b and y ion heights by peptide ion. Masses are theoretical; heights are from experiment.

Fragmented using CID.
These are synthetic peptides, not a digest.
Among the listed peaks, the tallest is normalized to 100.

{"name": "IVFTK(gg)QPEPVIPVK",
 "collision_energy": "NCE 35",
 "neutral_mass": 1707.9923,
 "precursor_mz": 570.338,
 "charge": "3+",
 "productMz": [213.160,228.663,326.723,343.234,360.228,416.240,439.771,456.318,461.276,464.766,503.800,529.287,555.386,624.869,652.439,675.393,683.890,703.414,732.417,748.927,781.482,798.461,831.472,878.535,1057.568,1154.620],
 "rel": [15,11,12,5,3,5,34,3,3,1,5,21,2,7,43,11,3,5,3,100,1,9,13,11,3,2],
 "label": ["b2","y4++","y6++","y3","b3","b6++","y8++","y4","b4","b7++","y9++","b8++","y5","y10++","y6","y11++","b11++","b5","b12++","y12++","y7","y13++","b6","y8","b8","b9"]}

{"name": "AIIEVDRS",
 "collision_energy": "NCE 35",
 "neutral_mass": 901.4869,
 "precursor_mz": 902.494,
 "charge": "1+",
 "productMz": [262.151,298.213,377.178,427.255,476.246,526.324,605.289,641.350,718.373,797.452,831.457],
 "rel": [40,8,4,30,64,14,10,9,7,100,4],
 "label": ["y2","b3","y3","b4","y4","b5","y5","b6","y6","b7","y7"]}

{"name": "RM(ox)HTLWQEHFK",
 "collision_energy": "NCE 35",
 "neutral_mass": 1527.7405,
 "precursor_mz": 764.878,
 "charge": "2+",
 "productMz": [294.181,328.171,431.240,542.250,544.780,549.761,560.283,613.309,618.291,655.334,686.827,688.341,691.825,841.414,874.421,969.472,987.505,1098.515,1225.611,1235.574,1372.647,1382.642],
 "rel": [20,27,20,20,13,7,20,13,100,27,47,13,87,20,13,7,7,47,13,20,7,7],
 "label": ["y2","b5++","y3","b4","y8++","b8++","y4","y9++","b9++","b5","y10++","y5","b10++","b6","y6","b7","y7","b8","y9","b9","y10","b10"]}

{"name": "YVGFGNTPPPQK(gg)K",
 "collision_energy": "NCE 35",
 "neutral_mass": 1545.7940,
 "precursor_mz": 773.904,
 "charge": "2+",
 "productMz": [263.139,320.160,389.251,404.737,455.261,467.229,524.250,540.793,614.362,638.293,642.838,692.373,700.852,711.415,739.341,808.468,836.394,909.515,1023.558,1080.580,1158.558,1227.648,1284.670,1400.696],
 "rel": [3,2,5,3,1,2,2,2,18,3,40,6,4,17,15,100,2,13,6,15,2,1,5,4],
 "label": ["b2","b3","y2","y6++","y7++","b4","b5","y9++","y4","b6","y11++","y12++","b12++","y5","b7","y6","b8","y7","y8","y9","b11","y10","y11","b12"]}

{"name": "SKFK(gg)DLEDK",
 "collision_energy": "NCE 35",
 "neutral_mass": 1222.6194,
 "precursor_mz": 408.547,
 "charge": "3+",
 "productMz": [147.113,216.134,252.637,262.140,303.174,310.150,360.687,363.203,391.182,417.229,431.219,481.751,504.266,539.264,568.801,605.341,619.293,720.367],
 "rel": [4,24,7,20,56,3,25,9,27,6,14,10,100,10,9,5,65,5],
 "label": ["y1","b2","y4++","y2","b4++","y5++","b5++","b3","y3","b6++","y6++","b7++","y4","b8++","y8++","b4","y5","b5"]}